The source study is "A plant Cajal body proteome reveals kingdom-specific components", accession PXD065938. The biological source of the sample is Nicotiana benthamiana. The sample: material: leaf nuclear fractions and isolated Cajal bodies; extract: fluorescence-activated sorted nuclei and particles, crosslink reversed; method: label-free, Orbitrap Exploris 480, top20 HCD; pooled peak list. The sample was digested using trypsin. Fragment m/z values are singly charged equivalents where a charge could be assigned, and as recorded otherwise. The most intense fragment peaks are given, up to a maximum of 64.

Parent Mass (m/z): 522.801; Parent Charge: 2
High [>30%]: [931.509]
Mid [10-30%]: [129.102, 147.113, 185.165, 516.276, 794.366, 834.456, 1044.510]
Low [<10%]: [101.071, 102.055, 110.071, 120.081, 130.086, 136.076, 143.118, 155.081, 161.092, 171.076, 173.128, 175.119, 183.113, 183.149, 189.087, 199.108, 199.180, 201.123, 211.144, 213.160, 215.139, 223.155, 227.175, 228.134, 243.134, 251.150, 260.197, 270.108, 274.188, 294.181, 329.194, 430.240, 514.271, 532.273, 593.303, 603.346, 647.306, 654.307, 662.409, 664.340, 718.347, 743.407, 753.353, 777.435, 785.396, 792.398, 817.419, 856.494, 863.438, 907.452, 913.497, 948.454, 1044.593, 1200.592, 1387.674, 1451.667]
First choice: LPGDTTTVLK (high, 99%)
Modified residues: none | Chemical formula: C46H81N11O16 | Share of listed intensity explained: 52% | Measured neutral mass: 1043.587 Da
Peak annotations: y1-H2O at 129.102, y1-NH3 at 130.086, y1 at 147.113, int PG at 155.081, int TV-CO at 173.128, int TV-H2O at 183.113, a2 at 183.149, int VL-CO at 185.165, int TV at 201.123, b2 at 211.144, int VL at 213.160, y2 at 260.197, int PGD at 270.108, y6 at 662.409, y7 at 777.435, b8 at 785.396, y8 at 834.456, y9-H2O at 913.497, y9 at 931.509, prec at 1044.593